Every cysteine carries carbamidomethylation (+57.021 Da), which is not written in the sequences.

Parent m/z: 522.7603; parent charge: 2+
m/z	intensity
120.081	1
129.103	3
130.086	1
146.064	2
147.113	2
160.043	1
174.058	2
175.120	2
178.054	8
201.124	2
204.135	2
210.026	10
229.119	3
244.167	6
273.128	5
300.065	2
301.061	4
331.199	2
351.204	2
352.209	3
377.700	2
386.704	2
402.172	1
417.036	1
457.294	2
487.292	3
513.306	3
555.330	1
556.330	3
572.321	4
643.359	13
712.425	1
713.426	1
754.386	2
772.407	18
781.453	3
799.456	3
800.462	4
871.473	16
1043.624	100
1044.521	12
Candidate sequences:
1. (ac)-MVEADRPGK: 0.99
PTMs: acetylation on the N-terminus
What each peak is:
ion	m/z
y1+	147.113
y2+	204.135
y4+	457.294
y5+	572.321
y6+	643.359
y7+	772.407
y7++	386.704
y8+	871.473
b1+	174.058
b2+	273.128
b3+	402.172
y1-H2O+	129.103
y1-NH3+	130.086
y7-H2O+	754.386
y7-H2O++	377.700
a1+	146.064
parent+	1044.521

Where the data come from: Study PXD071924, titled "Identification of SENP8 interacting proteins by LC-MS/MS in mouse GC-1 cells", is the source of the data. The biological source of the sample is Mus musculus. Sample details: strain: GC-1 spermatogonial cell line; material: cell lysate; extract: anti-Flag immunoprecipitation, in-gel digest. Digestion was done with trypsin. Acquired on Orbitrap Fusion Lumos. Charge deconvolution was applied to those fragments whose charge was readable.